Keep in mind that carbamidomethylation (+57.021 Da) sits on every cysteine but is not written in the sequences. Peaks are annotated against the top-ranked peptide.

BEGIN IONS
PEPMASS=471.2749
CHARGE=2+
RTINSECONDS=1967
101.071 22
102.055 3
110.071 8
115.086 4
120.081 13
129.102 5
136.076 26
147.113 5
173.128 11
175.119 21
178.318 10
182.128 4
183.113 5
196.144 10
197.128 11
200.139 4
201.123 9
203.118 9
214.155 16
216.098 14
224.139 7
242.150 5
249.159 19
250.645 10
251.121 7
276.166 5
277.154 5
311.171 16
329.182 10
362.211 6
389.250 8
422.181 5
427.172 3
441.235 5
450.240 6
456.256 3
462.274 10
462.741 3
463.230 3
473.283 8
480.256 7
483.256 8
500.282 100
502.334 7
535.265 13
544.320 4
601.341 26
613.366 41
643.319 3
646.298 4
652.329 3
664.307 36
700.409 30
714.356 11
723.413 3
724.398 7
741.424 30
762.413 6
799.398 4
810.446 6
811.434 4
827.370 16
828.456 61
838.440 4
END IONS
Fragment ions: 175.119 = y1 +R, 500.282 = y4 +PVE, 250.645 = y4^2, 613.366 = y5 +L, 741.424 = y6 +Q, 828.456 = y7 +S, 201.123 = b2 +LS, 329.182 = b3 +Q, 483.256 = y4-NH3, 723.413 = y6-H2O, 724.398 = y6-NH3, 362.211 = y6-H2O^2, 810.446 = y7-H2O, 811.434 = y7-NH3, 183.113 = b2-H2O, 311.171 = b3-H2O, 173.128 = a2, 197.128 = PV internal, 214.155 = QL-CO internal, 216.098 = SQ internal, 242.150 = QL internal, 101.071 = immonium Q, 102.055 = immonium E
Candidate: LSQLPVER [0.50] / ISQLPVER [0.50]
I/L variants: identical fragment masses.
Further peaks fit a co-eluting peptide: LYELCSR [z=2] - 277.154 = b2, 422.181 = y3, 535.265 = y4, 664.307 = y5, 827.370 = y6

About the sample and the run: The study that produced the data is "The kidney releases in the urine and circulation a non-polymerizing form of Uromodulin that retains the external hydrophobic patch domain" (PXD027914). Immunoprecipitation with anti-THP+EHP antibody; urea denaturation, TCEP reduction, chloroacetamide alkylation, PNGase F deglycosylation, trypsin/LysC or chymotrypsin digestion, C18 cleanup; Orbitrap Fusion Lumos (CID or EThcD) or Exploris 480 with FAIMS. Conditions of this sample: organism: Homo sapiens; method: Orbitrap Fusion Lumos, trypsin digest, EThcD. The sample was digested using trypsin. Fragmentation was done with HCD.